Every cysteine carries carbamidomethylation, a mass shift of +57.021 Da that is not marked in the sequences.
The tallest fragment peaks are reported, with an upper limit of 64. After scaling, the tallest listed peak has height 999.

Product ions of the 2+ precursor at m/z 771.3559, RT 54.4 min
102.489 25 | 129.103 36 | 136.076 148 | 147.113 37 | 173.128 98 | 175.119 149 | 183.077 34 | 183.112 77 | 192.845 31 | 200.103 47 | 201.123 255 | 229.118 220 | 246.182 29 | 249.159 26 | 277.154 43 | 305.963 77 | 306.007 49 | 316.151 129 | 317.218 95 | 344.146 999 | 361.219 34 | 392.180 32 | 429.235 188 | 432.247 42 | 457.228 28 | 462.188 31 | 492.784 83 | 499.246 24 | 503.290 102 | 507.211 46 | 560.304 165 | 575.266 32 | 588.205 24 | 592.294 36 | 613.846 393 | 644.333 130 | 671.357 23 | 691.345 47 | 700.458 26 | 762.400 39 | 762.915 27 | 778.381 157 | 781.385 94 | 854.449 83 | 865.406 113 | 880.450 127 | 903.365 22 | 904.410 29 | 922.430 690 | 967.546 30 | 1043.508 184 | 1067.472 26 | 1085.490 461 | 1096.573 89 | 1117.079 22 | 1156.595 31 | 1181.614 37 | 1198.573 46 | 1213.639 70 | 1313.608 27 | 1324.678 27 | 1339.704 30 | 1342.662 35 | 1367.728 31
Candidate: LDDLYGSSMGADAVK
Match probability: 90%
Alternative assignments: none
PTMs: none | Calculated monoisotopic mass: 1540.7079 Da | Mass error: -6.9 ppm | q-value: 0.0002 | Organism: Clostridioides difficile | Neutral mass: 1540.697 Da | Stretches of unproven order: L1-D2
Peak labels: 129.103 -> y1-H2O+, 136.076 -> immonium Y, 147.113 -> y1+, 201.123 -> a2+, 229.118 -> b2+, 246.182 -> y2+, 249.159 -> internal LY-CO, 277.154 -> internal LY, 316.151 -> a3+, 317.218 -> y3+, 344.146 -> b3+, 392.180 -> internal DLY, 432.247 -> y4+, 457.228 -> b4+, 503.290 -> y5+, 507.211 -> internal DDLY, 560.304 -> y6+, 691.345 -> y7+, 778.381 -> y8+, 865.406 -> y9+, 904.410 -> y10-H2O+, 922.430 -> y10+, 1067.472 -> y11-H2O+, 1085.490 -> y11+, 1198.573 -> y12+, 1313.608 -> y13+
Likely also present: SIDIELARPGESVR, charge 2, m/z 771.42; its peaks: 175.119 -> y1+, 361.219 -> y3+, 429.235 -> b4+, 644.333 -> y6+, 671.357 -> b6+, 1181.614 -> b11+

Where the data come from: Sample species: Clostridioides difficile 630. Sample conditions: strain: 630; material: spores; extract: total spore proteins, urea 8 M. Digestion: trypsin. The peptide ions were fragmented by HCD; the mass spectrometer was Q Exactive HF.